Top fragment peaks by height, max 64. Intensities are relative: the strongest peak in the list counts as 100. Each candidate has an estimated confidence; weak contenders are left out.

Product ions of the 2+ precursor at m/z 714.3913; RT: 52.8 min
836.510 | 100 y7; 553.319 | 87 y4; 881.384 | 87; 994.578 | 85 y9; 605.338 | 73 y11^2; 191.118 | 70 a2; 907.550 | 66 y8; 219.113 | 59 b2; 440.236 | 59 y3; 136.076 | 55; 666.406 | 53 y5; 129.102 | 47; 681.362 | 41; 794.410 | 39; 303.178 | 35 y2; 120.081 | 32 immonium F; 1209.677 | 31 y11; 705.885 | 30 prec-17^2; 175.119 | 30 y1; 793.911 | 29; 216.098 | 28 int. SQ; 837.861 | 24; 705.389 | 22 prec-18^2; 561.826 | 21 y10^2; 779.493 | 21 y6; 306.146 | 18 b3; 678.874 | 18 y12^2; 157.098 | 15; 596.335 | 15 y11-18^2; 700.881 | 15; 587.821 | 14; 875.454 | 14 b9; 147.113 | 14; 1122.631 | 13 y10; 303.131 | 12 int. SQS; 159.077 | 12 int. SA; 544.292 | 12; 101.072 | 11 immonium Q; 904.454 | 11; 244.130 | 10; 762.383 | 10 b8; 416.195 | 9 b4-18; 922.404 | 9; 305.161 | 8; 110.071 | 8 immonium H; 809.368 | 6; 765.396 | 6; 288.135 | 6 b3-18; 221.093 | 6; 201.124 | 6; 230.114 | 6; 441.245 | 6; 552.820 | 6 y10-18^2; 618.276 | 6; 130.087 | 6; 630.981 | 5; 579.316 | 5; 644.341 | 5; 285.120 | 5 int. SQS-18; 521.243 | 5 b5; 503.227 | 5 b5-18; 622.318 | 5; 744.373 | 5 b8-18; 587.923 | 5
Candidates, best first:
#1 AFSQSAGLILHQR (confidence 99%)
Monoisotopic mass: 1426.7681 Da; Backbone bonds with an ion: 12 of 12; Neutral mass: 1426.768 Da

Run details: This one is from Homo sapiens. Conditions of this sample: strain: U2OS; treatment: hydroxyurea; time: 2 h; extract: His10-SUMO-2 conjugate purification (denaturing). The sample was digested using trypsin. Fragmentation type: HCD.